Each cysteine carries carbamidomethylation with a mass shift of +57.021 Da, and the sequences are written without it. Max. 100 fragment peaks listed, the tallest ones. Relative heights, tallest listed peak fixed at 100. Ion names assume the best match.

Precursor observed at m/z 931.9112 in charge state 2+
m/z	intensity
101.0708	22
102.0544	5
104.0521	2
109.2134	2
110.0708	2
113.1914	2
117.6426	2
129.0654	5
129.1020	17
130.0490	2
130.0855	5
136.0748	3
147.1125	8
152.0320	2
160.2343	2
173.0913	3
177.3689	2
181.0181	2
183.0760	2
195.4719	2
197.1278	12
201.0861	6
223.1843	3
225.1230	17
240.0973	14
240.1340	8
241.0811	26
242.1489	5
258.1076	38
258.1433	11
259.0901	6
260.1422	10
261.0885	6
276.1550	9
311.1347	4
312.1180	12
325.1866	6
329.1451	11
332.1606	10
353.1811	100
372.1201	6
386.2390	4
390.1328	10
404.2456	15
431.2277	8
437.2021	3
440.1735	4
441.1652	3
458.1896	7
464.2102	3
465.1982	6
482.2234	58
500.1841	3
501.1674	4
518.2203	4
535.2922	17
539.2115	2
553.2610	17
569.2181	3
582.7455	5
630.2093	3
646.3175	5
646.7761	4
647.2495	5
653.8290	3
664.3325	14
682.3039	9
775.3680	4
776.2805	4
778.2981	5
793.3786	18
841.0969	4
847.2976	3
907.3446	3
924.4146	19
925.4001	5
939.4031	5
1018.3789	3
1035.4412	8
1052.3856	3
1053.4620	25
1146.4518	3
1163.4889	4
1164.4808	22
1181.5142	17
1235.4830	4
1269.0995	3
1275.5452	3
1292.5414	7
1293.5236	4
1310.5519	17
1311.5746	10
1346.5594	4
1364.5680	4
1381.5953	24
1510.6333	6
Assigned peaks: b3 at 353.1811 | b4 at 482.2234 | internal QE at 258.1076 | internal EE-H2O at 241.0811 | y8 at 1053.4620 | y11 at 1381.5953 | y9-NH3 at 1164.4808 | imm. Q at 101.0708 | y7 at 924.4146 | y6 at 793.3786 | y1-H2O at 129.1020 | b2 at 225.1230 | b5 at 553.2610 | y10 at 1310.5519 | y9 at 1181.5142 | y4 at 535.2922 | y3 at 404.2456 | y5 at 664.3325 | internal QE-H2O at 240.0973 | a2 at 197.1278 | internal QEA at 329.1451 | y2-H2O at 258.1433 | internal MK at 260.1422 | internal EME at 390.1328 | y2 at 276.1550 | b6 at 682.3039 | y8-H2O at 1035.4412 | y1 at 147.1125 | internal QEAE at 458.1896 | y10-H2O at 1292.5414 | y12 at 1510.6333 | b4-NH3 at 465.1982 | internal EA at 201.0861 | a3 at 325.1866 | internal EE at 259.0901 | internal EM at 261.0885 | internal EME-H2O at 372.1201 | internal LQ at 242.1489 | y5-H2O at 646.3175 | y1-NH3 at 130.0855 | imm. E at 102.0544 | y9-NH3^2 at 582.7455 | b8 at 939.4031 | y11-NH3 at 1364.5680 | internal QEA-H2O at 311.1347 | y6-H2O at 775.3680 | y10-NH3 at 1293.5236 | y3-H2O at 386.2390 | y10-H2O^2 at 646.7761 | b4-H2O at 464.2102 | internal EA-CO at 173.0913 | internal EA-H2O at 183.0760 | imm. M at 104.0521
Interpretation: [-17.0265]-QLQEAEQEMEEMKEK
Conf.: high
Other contenders: none in contention
Molecular formula: C76H123N19O31S2
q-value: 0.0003

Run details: The peptides come from proteins digested with trypsin. The peptides were measured on Orbitrap Fusion Lumos.